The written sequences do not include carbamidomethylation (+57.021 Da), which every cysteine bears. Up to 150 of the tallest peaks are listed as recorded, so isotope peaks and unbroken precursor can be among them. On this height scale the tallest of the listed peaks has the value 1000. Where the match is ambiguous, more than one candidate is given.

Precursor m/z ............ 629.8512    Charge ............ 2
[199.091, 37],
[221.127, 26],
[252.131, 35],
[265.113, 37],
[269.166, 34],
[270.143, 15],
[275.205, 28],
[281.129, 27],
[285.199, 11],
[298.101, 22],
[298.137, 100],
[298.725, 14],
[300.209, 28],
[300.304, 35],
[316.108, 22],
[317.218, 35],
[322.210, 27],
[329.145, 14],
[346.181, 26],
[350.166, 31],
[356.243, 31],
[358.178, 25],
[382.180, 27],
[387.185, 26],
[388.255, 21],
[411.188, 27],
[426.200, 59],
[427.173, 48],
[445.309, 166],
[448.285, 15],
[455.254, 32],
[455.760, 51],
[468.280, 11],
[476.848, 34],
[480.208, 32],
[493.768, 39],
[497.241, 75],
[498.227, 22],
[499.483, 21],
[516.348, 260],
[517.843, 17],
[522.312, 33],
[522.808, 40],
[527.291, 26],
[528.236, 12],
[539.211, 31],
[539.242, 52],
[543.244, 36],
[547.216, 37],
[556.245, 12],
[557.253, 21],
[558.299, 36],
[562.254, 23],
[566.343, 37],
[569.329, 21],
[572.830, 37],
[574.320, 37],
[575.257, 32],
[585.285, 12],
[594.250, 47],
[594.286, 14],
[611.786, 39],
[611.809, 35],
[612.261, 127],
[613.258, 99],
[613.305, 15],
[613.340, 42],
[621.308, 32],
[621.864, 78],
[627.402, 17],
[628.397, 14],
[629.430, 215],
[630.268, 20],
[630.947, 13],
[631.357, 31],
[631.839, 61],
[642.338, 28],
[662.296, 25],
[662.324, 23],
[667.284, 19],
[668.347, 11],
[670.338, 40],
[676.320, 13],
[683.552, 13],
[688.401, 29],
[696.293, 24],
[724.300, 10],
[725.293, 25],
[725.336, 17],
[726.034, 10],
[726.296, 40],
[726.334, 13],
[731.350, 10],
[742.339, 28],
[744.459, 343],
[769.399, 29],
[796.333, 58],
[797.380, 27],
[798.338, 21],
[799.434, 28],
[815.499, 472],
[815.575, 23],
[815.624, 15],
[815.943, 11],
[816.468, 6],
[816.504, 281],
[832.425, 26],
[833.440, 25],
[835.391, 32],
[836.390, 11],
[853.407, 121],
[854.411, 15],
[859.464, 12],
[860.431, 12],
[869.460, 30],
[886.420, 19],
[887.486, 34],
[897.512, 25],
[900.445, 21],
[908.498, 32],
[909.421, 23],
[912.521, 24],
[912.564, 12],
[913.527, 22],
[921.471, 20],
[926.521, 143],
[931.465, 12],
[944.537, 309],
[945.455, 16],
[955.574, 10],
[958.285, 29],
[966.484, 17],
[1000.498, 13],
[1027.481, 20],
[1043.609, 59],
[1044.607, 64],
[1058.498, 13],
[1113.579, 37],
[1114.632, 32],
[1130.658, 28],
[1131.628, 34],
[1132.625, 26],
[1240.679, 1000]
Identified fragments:
- 275.205: y2 +KK
- 445.309: y4 +GL
- 516.348: y5 +A
- 744.459: y7 +DI
- 815.499: y8 +A
- 944.537: y9 +E
- 1043.609: y10 +V
- 522.312: y10^2+
- 1130.658: y11 +S
- 926.521: y9-H2O
- 298.137: b3-NH3
- 426.200: b4-H2O
- 427.173: b4-NH3
- 497.241: b5-H2O
- 498.227: b5-NH3
- 612.261: b6-H2O
- 725.336: b7-H2O
- 797.380: b8-NH3
- 853.407: b9-H2O
- 966.484: b10-H2O
- 387.185: int. SVEA
- 726.334: b7-H2O isotope
- 854.411: b9-H2O isotope
- 1044.607: y10 isotope
Plausible peptides: {"QSVEADIAGLKK": "confident, 99%"}
Chemical formula: C54H95N15O19
Theoretical neutral mass: 1257.6929 Da
Cleavages seen: 8 of 11
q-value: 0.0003

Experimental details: Proteolytic enzyme: trypsin. Mass spectrometer used: timsTOF Pro.